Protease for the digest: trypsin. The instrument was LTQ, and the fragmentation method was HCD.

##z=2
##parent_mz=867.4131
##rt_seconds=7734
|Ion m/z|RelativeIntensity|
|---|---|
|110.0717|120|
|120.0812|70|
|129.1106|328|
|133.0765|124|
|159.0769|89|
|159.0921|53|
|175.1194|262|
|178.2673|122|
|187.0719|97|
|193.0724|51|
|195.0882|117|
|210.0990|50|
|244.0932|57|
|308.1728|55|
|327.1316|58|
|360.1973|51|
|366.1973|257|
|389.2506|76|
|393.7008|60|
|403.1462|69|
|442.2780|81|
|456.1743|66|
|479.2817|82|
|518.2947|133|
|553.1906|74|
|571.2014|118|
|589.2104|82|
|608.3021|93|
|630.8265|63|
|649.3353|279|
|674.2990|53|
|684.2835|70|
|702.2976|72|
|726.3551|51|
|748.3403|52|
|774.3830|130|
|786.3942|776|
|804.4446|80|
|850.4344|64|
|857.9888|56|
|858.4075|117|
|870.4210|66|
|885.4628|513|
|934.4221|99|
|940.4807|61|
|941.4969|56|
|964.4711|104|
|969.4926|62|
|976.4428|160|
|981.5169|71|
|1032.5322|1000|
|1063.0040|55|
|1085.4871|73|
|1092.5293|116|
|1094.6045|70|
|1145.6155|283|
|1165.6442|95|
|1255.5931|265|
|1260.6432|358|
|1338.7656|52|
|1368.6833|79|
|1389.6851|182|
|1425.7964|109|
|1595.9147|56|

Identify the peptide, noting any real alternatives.
GEGTEDIFVHMETLR, 0.99

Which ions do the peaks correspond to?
{"y8": 1032.5322, "y6": 786.3942, "y7": 885.4628, "y10": 1260.6432, "y9": 1145.6155, "y5": 649.3353, "y1": 175.1194, "y11": 1389.6851, "y4": 518.2947, "y13^2+": 774.3830, "H immonium": 110.0717, "b6-18": 571.2014, "parent-18^2+": 858.4075, "b2": 187.0719, "a2": 159.0769, "b6": 589.2104, "y3": 389.2506, "b10": 1085.4871, "b7": 702.2976, "b7-18": 684.2835, "F immonium": 120.0812, "int GTED": 403.1462, "b5-18": 456.1743, "y10^2+": 630.8265, "b4-18": 327.1316, "b3": 244.0932, "a7": 674.2990}

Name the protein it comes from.
Cold shock protein (cspA3, Q2K913), residues 137 to 151.